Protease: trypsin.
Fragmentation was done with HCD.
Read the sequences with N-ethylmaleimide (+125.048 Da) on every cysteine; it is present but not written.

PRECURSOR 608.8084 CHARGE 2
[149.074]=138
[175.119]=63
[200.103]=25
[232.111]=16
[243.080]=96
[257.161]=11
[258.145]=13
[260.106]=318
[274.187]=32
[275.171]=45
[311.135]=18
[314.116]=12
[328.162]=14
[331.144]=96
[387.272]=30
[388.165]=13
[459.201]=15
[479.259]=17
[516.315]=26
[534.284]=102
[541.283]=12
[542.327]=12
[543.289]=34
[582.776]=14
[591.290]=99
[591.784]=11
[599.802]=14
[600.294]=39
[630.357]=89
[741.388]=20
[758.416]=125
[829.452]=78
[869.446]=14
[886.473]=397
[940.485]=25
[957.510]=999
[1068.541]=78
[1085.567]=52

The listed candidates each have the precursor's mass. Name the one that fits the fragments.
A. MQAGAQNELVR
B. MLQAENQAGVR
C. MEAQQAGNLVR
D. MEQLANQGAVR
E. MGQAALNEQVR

Answer: A
Ion types: b and y; matched: 16 for A, 4 for B, 5 for C, 4 for D and 8 for E.

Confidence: firm
Assignments: {"175.119": "y1", "274.187": "y2", "387.272": "y3", "516.315": "y4", "630.357": "y5", "758.416": "y6", "829.452": "y7", "886.473": "y8", "957.510": "y9", "479.259": "y9^2", "1085.567": "y10", "543.289": "y10^2", "260.106": "b2", "331.144": "b3", "388.165": "b4", "459.201": "b5", "257.161": "y2-NH3", "741.388": "y6-NH3", "869.446": "y8-NH3", "940.485": "y9-NH3", "1068.541": "y10-NH3", "534.284": "y10-H2O^2", "243.080": "b2-NH3", "314.116": "b3-NH3", "232.111": "a2", "599.802": "prec-H2O^2", "600.294": "prec-NH3^2", "200.103": "internal-QA", "328.162": "internal-QAGA"}